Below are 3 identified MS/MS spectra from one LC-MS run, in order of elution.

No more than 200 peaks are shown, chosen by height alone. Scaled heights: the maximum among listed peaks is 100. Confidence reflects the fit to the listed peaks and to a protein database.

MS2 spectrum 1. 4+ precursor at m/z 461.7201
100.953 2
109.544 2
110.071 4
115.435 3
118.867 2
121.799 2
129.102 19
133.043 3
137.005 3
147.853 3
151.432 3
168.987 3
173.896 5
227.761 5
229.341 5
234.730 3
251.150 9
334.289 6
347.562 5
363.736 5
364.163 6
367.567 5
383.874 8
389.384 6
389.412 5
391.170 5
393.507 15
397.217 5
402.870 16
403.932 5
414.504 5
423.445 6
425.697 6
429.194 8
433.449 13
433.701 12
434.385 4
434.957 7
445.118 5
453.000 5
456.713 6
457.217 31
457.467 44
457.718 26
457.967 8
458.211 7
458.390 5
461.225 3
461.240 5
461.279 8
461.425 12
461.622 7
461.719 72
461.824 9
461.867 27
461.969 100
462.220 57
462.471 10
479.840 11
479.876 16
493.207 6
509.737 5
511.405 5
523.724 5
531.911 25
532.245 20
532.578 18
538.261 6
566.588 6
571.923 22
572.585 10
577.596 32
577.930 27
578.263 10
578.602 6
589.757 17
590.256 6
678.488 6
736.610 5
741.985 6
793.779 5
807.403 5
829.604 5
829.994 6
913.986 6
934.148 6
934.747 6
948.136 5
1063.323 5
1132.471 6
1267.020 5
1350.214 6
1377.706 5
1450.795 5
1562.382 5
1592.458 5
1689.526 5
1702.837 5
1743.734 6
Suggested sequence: IHTGEKPYHC(+57.02)KEC(+57.02)GK (prob. 99%)
Theoretical neutral mass: 1842.8505 Da
Precursor mass error: +0.4 ppm
Measured neutral mass: 1842.851 Da
Assigned peaks: 110.071 [H immonium], 129.102 [y1-H2O], 133.043 [C(cam) immonium], 251.150 [b2], 364.163 [y3], 391.170 [y6^2+], 393.507 [y9^3+], 433.449 [y14^4+], 433.701 [y14^4+ isotope], 457.217 [parent-H2O^4+], 457.467 [parent-NH3^4+], 457.718 [parent-NH3^4+ isotope], 457.967 [parent-NH3^4+ 2nd isotope], 461.719 [parent^4+], 461.969 [parent^4+ isotope], 462.220 [parent^4+ 2nd isotope], 462.471 [parent^4+ 3rd isotope], 493.207 [y4], 531.911 [y13^3+], 532.245 [y13^3+ isotope], 532.578 [y13^3+ 2nd isotope], 538.261 [b5], 566.588 [b14^3+], 577.596 [y14^3+], 577.930 [y14^3+ isotope], 578.263 [y14^3+ 2nd isotope], 578.602 [y14^3+ 3rd isotope], 589.757 [y9^2+], 590.256 [y9^2+ isotope]

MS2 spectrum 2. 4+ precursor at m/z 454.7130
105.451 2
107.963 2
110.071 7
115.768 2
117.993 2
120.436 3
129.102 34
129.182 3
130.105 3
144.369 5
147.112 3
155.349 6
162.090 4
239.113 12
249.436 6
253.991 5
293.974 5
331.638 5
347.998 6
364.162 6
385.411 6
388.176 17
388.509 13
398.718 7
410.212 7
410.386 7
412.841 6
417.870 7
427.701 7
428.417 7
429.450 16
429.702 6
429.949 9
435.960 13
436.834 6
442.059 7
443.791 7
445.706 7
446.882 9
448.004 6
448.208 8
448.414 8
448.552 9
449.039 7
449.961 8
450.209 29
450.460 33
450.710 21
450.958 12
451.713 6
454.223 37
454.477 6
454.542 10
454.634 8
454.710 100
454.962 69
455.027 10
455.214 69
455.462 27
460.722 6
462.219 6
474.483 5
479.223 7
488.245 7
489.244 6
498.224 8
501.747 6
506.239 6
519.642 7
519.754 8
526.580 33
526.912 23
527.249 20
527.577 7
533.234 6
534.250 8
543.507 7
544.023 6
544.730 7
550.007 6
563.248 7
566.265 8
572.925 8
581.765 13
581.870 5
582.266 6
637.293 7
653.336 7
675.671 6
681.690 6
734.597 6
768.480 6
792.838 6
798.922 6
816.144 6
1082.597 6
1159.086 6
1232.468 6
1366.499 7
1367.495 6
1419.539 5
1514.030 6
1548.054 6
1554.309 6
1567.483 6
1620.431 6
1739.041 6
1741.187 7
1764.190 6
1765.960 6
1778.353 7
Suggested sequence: THTGEKPFEC(+57.02)KHC(+57.02)GK (prob. 90%)
Theoretical neutral mass: 1814.8192 Da
Precursor mass error: +2.0 ppm
Measured neutral mass: 1814.823 Da
Assigned peaks: 110.071 [H immonium], 129.102 [y1-H2O], 130.105 [y1-H2O isotope], 147.112 [y1], 239.113 [b2], 364.162 [y3], 388.176 [y9^3+], 388.509 [y9^3+ isotope], 429.450 [y14^4+], 429.702 [y14^4+ isotope], 429.949 [y14^4+ 2nd isotope], 450.209 [parent-H2O^4+], 450.460 [parent-NH3^4+], 450.710 [parent-NH3^4+ isotope], 450.958 [parent-NH3^4+ 2nd isotope], 454.710 [parent^4+], 454.962 [parent^4+ isotope], 455.214 [parent^4+ 2nd isotope], 455.462 [parent^4+ 3rd isotope], 526.580 [y13^3+], 526.912 [y13^3+ isotope], 527.249 [y13^3+ 2nd isotope], 533.234 [y8^2+], 581.765 [y9^2+], 582.266 [y9^2+ isotope], 637.293 [b6-NH3]

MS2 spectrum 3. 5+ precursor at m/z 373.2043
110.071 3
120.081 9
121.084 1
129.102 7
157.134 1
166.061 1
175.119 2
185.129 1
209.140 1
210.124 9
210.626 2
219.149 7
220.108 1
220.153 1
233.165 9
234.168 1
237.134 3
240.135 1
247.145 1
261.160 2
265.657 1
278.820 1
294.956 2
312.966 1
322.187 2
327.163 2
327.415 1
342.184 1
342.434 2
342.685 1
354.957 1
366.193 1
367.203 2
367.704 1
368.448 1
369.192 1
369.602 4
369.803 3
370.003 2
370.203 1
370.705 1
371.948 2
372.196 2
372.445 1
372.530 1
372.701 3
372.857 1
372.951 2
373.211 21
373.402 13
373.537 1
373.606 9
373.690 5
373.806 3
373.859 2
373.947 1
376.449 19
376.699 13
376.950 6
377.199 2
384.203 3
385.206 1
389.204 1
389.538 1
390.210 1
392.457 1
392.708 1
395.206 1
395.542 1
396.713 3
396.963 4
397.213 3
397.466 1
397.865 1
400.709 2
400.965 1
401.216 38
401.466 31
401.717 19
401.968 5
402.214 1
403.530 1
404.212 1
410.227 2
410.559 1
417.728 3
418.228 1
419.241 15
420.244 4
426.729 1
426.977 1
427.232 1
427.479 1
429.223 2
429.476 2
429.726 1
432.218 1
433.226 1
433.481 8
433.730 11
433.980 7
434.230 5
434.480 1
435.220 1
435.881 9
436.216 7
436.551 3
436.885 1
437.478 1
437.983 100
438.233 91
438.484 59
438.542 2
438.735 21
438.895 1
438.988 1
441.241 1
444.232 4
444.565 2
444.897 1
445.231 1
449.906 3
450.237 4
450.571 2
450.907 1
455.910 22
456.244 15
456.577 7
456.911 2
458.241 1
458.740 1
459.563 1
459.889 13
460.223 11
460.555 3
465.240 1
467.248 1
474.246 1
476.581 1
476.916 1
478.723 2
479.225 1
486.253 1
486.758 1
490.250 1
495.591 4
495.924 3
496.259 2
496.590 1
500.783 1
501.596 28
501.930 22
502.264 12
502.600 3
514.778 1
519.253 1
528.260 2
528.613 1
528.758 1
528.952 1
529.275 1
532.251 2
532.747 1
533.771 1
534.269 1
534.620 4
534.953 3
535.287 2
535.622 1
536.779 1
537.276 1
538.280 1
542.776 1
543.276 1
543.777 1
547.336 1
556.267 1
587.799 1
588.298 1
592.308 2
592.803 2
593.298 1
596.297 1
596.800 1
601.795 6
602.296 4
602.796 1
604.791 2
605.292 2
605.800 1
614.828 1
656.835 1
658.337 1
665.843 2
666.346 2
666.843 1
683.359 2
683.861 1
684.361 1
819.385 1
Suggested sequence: LFVHHRTHTGEKPFR (prob. 99%)
Theoretical neutral mass: 1860.9860 Da
Precursor mass error: -0.5 ppm
Measured neutral mass: 1860.985 Da
Assigned peaks: 110.071 [H immonium], 120.081 [F immonium], 121.084 [F immonium isotope], 175.119 [y1], 210.124 [y3^2+], 210.626 [y3^2+ isotope], 233.165 [a2], 234.168 [a2 isotope], 261.160 [b2], 265.657 [y4-NH3^2+], 278.820 [y7^3+], 322.187 [y2], 367.203 [y6^2+], 367.704 [y6^2+ isotope], 369.602 [parent-H2O^5+], 369.803 [parent-NH3^5+], 370.003 [parent-NH3^5+ isotope], 370.203 [parent-NH3^5+ 2nd isotope], 384.203 [int(FVH)], 385.206 [int(FVH) isotope], 410.227 [y10^3+], 410.559 [y10^3+ isotope], 417.728 [y7^2+], 418.228 [y7^2+ isotope], 419.241 [y3], 420.244 [y3 isotope], 455.910 [y11^3+], 456.244 [y11^3+ isotope], 456.577 [y11^3+ 2nd isotope], 456.911 [y11^3+ 3rd isotope], 486.253 [y8^2+], 486.758 [y8^2+ isotope], 501.596 [y12^3+], 501.930 [y12^3+ isotope], 502.264 [int(EKPF)], 514.778 [b8^2+], 534.620 [y13^3+], 534.953 [y13^3+ isotope], 535.287 [y13^3+ 2nd isotope], 535.622 [y13^3+ 3rd isotope], 536.779 [y9^2+], 537.276 [y9^2+ isotope], 547.336 [y4], 614.828 [y10^2+], 658.337 [b11^2+], 683.359 [y11^2+], 683.861 [y11^2+ isotope], 684.361 [y11^2+ 2nd isotope]

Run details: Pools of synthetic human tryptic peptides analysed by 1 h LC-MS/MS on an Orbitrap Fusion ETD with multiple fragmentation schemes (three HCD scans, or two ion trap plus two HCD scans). Sample conditions: run type: standard. Fragmentation was done with HCD. These are synthetic peptides, not a digest.